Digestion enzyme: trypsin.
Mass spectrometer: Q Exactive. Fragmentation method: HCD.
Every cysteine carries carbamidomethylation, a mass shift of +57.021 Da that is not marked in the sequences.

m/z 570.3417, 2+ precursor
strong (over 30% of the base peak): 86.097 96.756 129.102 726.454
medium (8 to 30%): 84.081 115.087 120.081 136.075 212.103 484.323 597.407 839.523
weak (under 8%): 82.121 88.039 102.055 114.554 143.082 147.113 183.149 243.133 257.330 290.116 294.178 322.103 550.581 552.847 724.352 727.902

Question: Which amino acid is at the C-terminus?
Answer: Arginine, i.e. R.

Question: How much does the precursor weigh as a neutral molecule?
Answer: M = (m/z − 1.00728) × 2 = 1138.669 Da.

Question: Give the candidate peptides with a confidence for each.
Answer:
1. AASALELPLVR (99%)

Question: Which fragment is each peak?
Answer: imm(L/I) = 86.097; y6 = 726.454; y4 = 484.323; b3-H2O = 212.103; y5 = 597.407; y7 = 839.523; a2 = 115.087; b2 = 143.082; int(LE) = 243.133; imm(E) = 102.055

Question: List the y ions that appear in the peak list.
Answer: y4, y5, y6 and y7.